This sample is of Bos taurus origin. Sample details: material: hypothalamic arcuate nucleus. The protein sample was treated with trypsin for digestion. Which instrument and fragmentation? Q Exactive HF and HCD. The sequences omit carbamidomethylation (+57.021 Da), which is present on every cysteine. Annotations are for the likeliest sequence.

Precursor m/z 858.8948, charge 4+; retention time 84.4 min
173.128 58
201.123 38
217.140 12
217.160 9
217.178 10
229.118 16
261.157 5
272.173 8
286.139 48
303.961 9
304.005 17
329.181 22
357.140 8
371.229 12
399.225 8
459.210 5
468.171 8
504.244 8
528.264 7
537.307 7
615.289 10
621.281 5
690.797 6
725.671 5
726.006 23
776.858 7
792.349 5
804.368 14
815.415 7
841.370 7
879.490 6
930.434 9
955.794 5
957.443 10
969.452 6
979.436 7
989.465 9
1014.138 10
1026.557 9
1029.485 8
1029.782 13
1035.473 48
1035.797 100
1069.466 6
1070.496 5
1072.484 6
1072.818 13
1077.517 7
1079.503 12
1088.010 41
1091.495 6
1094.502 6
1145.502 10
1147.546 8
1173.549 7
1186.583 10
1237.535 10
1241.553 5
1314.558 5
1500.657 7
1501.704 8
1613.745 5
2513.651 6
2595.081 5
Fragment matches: 528.264 is y4, 615.289 is y5, 815.415 is y7, 930.434 is y8, 1077.517 is y9, 989.465 is y17 2+, 1035.473 is y27 3+, 776.858 is y27 4+, 201.123 is b2, 329.181 is b3, 1501.704 is b27 2+, 1069.466 is b19-H2O 2+, 173.128 is a2, 357.140 is int. PGSD
Top hit: SIQPGSDYYELSDTRESVQEAFDTVSPM[+15.9949]HK
Probability correct: 0.90
Formula: C147H222N38O55S; Calculated mass: 3431.5463 Da; Precursor error: +1.1 ppm; Intensity explained: 29%; Cleavages seen: 9 of 29; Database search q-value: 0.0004; From protein: Microtubule-associated protein (MAP2, F1MEW3); Protein positions: 753-782; Species: Bos taurus; Observed mass: 3431.550 Da; Order not shown by the fragments: S1-I2, P4-D13, T14-A21, T24-V25, M28-K30